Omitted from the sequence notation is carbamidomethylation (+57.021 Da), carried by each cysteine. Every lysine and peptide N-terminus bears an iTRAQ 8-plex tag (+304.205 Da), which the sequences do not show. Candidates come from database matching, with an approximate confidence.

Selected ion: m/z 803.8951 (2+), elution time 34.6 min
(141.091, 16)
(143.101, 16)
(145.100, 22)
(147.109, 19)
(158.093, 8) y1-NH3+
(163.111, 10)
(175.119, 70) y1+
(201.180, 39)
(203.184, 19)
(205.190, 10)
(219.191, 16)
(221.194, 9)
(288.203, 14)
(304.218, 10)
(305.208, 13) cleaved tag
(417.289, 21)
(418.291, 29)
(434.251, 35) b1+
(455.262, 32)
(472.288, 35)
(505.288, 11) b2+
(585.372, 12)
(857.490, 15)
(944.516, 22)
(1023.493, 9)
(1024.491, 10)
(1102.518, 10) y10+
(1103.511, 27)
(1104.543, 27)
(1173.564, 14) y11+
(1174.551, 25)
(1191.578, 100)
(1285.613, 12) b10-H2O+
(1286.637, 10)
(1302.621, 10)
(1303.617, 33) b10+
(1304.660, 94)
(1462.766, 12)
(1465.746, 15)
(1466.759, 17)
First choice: EAPGAWACGVER
Chance of being right: 90%
Calculated mass: 1605.7876 Da
Error: -7.5 ppm
Explained intensity: 22%
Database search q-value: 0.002
Order taken from the database: P3-V10

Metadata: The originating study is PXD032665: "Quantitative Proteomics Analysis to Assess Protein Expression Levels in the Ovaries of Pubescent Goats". The sample originates from Capra hircus. The protease used was trypsin. Note that the instrument was Q Exactive HF.